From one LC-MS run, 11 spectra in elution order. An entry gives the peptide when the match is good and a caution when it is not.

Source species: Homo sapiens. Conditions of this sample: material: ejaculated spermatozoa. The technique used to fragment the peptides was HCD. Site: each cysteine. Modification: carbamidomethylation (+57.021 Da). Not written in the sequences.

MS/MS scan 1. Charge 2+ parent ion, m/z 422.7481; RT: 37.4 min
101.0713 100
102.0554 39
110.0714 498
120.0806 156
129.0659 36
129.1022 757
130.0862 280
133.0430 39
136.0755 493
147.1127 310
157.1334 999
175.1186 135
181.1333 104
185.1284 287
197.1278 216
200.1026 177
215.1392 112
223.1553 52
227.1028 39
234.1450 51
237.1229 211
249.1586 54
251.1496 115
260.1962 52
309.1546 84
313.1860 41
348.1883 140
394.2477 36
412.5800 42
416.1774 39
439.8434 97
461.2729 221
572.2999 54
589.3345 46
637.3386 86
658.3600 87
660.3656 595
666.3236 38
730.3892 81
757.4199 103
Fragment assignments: a2 = 157.13, y1-H2O = 129.10, y6 = 660.37, y1 = 147.11, b2 = 185.13, y1-NH3 = 130.09, y4 = 461.27, AQ internal = 200.10, y3 = 348.19, imm. Q = 101.07, y5-NH3 = 572.30, y2 = 234.15, y5 = 589.33, IAQ internal = 313.19
Putative peptide: AIAQLNSK
Conf.: strong, 90%
Mods: none | Precursor mass error: +0.3 ppm | Cleavages seen: 6 of 7

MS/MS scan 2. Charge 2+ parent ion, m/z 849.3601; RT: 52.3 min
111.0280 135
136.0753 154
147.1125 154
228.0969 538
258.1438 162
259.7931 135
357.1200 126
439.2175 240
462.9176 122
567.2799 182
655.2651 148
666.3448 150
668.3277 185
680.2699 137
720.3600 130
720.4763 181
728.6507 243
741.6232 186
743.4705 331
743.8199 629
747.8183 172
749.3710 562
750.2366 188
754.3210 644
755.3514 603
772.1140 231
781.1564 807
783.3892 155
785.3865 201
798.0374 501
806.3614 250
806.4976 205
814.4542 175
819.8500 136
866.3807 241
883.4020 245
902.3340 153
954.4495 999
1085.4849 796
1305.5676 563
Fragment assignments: y8 = 954.45, y9 = 1085.48, y6 = 755.35, y11 = 1305.57, b3-H2O = 228.10, y7 = 883.40, y7-NH3 = 866.38, y3 = 439.22, y5 = 668.33, y4 = 567.28, y2-H2O = 258.14, imm. Y = 136.08, y1 = 147.11, b7-CH4SO = 680.27
Putative peptide: GSTM[Oxidation]GYMAQSTQYEK
Conf.: very strong, 99%
Mods: oxidation on M4 | Precursor mass error: -1.0 ppm | Cleavages seen: 9 of 14

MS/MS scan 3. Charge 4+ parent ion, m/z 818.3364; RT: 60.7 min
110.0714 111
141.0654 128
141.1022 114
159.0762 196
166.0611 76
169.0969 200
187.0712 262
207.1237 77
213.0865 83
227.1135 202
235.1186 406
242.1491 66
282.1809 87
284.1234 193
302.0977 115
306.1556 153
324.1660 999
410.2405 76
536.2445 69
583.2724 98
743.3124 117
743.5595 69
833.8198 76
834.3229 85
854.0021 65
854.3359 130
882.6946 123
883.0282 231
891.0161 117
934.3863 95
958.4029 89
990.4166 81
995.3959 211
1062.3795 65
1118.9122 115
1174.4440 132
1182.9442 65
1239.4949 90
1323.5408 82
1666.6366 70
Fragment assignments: y3 = 324.17, HP internal = 235.12, b2 = 187.07, y17^2+ = 995.40, y2 = 227.11, PA internal = 169.10, a2 = 159.08, DPA internal = 284.12, y3-H2O = 306.16, y21^3+ 13C = 854.34, b3 = 302.10, PA-CO internal = 141.10, imm. H = 110.07, b6 = 583.27, y23^3+ = 934.39, PAL internal = 282.18, DP internal = 213.09, y25^3+ = 990.42, HP-CO internal = 207.12, PALQ internal = 410.24, y5 = 536.24, LQ internal = 242.15, y21^3+ = 854.00
Putative peptide: GEDPALQICCHPGCTPRPACCHCPDPHA
Conf.: strong, 90%
Mods: only the fixed ones | Precursor mass error: +0.8 ppm | Cleavages seen: 9 of 27

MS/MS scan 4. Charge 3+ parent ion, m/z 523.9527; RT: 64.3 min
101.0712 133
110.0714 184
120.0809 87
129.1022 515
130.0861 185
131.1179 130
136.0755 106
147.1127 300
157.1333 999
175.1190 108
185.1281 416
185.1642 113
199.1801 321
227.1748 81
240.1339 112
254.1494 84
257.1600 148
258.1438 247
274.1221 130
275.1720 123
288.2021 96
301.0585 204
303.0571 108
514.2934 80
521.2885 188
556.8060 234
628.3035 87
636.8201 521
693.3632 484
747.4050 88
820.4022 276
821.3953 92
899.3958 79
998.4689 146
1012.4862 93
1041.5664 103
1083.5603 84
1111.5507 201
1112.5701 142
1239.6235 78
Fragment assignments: a2 = 157.13, y11^2+ = 636.82, y1-H2O = 129.10, y12^2+ = 693.36, b2 = 185.13, LL-CO internal = 199.18, y1 = 147.11, y2-NH3 = 258.14, y10^2+ = 556.81, y9^2+ = 521.29, y1-NH3 = 130.09, y2-H2O = 257.16, imm. Q = 101.07, LC internal = 274.12, y2 = 275.17, y9 = 1041.57, y11-NH3^2+ = 628.30, LL internal = 227.17
Putative peptide: ALLCAPVRDEAVQK
Conf.: strong, 90%
Mods: only the fixed ones | Precursor mass error: +1.2 ppm | Cleavages seen: 6 of 13

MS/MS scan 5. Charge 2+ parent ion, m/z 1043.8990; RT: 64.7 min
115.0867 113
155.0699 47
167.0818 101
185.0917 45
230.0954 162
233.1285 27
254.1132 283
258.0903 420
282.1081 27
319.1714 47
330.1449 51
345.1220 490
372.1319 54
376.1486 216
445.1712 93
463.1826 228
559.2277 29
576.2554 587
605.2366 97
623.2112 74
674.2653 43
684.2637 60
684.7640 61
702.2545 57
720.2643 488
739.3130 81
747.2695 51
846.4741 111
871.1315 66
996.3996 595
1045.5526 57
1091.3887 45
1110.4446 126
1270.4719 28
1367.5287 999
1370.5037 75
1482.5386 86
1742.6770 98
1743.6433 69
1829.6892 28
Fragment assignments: y11 = 1367.53, y8 = 996.40, y5 = 576.26, b3 = 345.12, b6 = 720.26, b2 = 258.09, SPYD internal = 463.18, PYD internal = 376.15, a2 = 230.10, y9 = 1110.44, SP-H2O internal = 167.08, y14 = 1742.68, b5 = 605.24, y12 = 1482.54, y6 = 739.31, y11^2+ 13C = 684.76, y11^2+ = 684.26, b6-H2O = 702.25, PCN internal = 372.13, PYDPCN internal = 747.27, y3 = 319.17, b9 = 1091.39, SP internal = 185.09, y5-NH3 = 559.23, y10 = 1270.47, y15 = 1829.69
Putative peptide: PCSPYDPCNPCYPCGSR
Conf.: very strong, 99%
Mods: only the fixed ones | Precursor mass error: +1.6 ppm | Cleavages seen: 10 of 16

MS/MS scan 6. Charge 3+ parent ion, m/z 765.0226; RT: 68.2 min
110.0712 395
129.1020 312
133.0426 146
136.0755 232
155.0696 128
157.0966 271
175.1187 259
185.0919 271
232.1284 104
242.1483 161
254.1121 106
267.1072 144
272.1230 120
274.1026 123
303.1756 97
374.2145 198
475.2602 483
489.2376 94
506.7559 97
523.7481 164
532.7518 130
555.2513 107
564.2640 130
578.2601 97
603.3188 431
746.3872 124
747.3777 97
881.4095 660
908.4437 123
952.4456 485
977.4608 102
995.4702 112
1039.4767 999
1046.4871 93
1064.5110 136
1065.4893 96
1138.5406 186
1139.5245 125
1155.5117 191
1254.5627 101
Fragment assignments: y9 = 1039.48, y7 = 881.41, y8 = 952.45, y4 = 475.26, y5 = 603.32, imm. H = 110.07, b2 = 185.09, a2 = 157.10, y1 = 175.12, imm. Y = 136.08, y3 = 374.21, b11 = 1155.51, y10 = 1138.54, imm. C(cam) = 133.04, EH internal = 267.11, b7-H2O = 746.39, SAD internal = 274.10, b9 = 908.44, b3 = 272.12, b10 = 995.47, b3-H2O = 254.11, b10-H2O = 977.46, b12 = 1254.56, b11^2+ = 578.26, y2 = 303.18, b10-H2O^2+ = 489.24
Putative peptide: SPSLLEHGSSCVSADYQTAQR
Conf.: very strong, 99%
Mods: only the fixed ones | Precursor mass error: +0.8 ppm | Cleavages seen: 13 of 20

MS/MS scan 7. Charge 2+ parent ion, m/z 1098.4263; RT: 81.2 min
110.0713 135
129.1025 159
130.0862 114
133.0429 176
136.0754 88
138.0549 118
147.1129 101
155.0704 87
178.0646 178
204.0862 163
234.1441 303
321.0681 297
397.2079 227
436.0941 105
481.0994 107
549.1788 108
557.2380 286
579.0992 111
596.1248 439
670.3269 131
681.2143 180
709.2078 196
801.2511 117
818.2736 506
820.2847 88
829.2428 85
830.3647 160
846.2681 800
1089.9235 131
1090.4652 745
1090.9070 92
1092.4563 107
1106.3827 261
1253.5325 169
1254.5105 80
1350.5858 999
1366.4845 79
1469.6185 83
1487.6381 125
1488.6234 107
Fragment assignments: y10 = 1350.59, b6 = 846.27, y8 = 1090.47, a6 = 818.27, b4 = 596.12, y2 = 234.14, b2 = 321.07, y4 = 557.24, b8 = 1106.38, y3 = 397.21, b5 = 709.21, a5 = 681.21, a1 = 133.04, y9 = 1253.53, y1-H2O = 129.10, imm. H = 110.07, parent-NH3^2+ = 1089.92, y5 = 670.33, y11 = 1487.64, y1-NH3 = 130.09, CCDL internal = 549.18, b3 = 481.10, CCD internal = 436.09, y1 = 147.11, imm. Y = 136.08, y11-H2O = 1469.62
Putative peptide: CCCDLHPYPYCLCYSK
Conf.: very strong, 99%
Mods: only the fixed ones | Precursor mass error: -1.0 ppm | Cleavages seen: 12 of 15

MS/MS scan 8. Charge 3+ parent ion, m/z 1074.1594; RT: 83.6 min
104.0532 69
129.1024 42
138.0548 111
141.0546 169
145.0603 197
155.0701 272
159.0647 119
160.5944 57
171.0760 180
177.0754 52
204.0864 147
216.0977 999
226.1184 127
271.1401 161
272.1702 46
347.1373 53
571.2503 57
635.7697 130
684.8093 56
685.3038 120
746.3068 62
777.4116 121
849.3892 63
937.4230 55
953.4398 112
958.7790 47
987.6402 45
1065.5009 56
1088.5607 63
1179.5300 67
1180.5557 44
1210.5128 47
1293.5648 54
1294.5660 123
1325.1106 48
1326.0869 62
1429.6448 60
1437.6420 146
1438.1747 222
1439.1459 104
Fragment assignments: b3 = 216.10, b2 = 145.06, y25^2+ = 1437.64, PQ internal = 226.12, y11 = 1294.57, y7 = 777.41, imm. M = 104.05, y10 = 1179.53, PQNYQD internal = 746.31, y9 = 1065.50, y8 = 937.42, b4 = 347.14, y23^2+ = 1325.11, y1-H2O = 129.10
Putative peptide: SGAMPQNYQDSLGHEVIVN[Deamidated]NQCSTNSLQK
Conf.: moderate, 65%
Runners-up: SGAMPQNYQDSLGHEVIVNN[Deamidated]QCSTNSLQK (very weak, 15%); SGAMPQN[Deamidated]YQDSLGHEVIVNNQCSTNSLQK (very weak, 5%)

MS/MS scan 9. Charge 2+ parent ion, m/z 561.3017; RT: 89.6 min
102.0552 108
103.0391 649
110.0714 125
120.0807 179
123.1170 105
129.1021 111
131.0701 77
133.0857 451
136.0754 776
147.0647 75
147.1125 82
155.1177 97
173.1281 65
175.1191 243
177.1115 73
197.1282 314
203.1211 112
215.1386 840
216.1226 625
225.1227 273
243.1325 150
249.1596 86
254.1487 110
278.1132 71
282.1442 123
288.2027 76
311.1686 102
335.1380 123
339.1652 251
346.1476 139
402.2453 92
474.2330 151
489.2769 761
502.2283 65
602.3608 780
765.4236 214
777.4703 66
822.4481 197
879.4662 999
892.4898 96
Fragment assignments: y7 = 879.47, y5 = 602.36, imm. Y = 136.08, y4 = 489.28, y1 = 175.12, y6 = 765.42, y3 = 402.25, y2 = 288.20
Putative peptide: [Carbamyl]-KANYISNIR
Conf.: strong, 90%
Mods: carbamylation on the N-terminus | Precursor mass error: -9.0 ppm | Cleavages seen: 7 of 8

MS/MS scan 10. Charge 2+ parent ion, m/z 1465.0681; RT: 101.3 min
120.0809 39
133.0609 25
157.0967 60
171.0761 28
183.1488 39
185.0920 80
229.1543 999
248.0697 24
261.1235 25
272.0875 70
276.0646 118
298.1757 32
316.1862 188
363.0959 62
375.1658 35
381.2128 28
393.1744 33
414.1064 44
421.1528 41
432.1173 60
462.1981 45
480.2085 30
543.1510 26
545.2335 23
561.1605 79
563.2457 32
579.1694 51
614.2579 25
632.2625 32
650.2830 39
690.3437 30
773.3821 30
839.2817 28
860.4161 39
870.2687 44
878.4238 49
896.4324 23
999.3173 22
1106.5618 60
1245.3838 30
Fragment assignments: y2 = 229.15, y3 = 316.19, b2 = 276.06, SP internal = 185.09, b5-H2O = 561.16, b3 = 363.10, y11 = 1106.56, SP-CO internal = 157.10, b4-H2O = 432.12, b5 = 579.17, y9-H2O = 878.42, PYC internal = 421.15, imm. F = 120.08, TSGF internal = 393.17, y3-H2O = 298.18, y7-H2O = 690.34, b7 = 839.28, PY internal = 261.12, a2 = 248.07, y9 = 896.43, b8 = 999.32
Putative peptide: DCSSEPYCSCSDCQSPLSTSGFTSPI
Conf.: strong, 90%
Mods: only the fixed ones | Precursor mass error: +0.8 ppm | Cleavages seen: 9 of 25

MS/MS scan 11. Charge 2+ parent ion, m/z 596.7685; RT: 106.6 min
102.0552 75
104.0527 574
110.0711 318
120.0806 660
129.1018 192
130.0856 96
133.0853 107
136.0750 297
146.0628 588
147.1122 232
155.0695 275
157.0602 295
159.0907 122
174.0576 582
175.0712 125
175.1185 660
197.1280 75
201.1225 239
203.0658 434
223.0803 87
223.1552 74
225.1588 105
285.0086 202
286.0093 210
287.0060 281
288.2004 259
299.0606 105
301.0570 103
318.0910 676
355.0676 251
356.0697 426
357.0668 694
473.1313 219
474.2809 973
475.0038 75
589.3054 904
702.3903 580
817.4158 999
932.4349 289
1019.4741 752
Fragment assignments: y6 = 817.42, y3 = 474.28, y4 = 589.31, y8 = 1019.47, SDD internal = 318.09, y1 = 175.12, a1 = 146.06, b1 = 174.06, y5 = 702.39, imm. M = 104.05, SD internal = 203.07, y7 = 932.43, y2 = 288.20, b4-H2O = 473.13, SD-CO internal = 175.07, imm. W = 159.09
Putative peptide: [Acetyl]-MSDDIDWLR
Conf.: very strong, 99%
Mods: acetylation on the N-terminus | Precursor mass error: -0.5 ppm | Cleavages seen: 8 of 8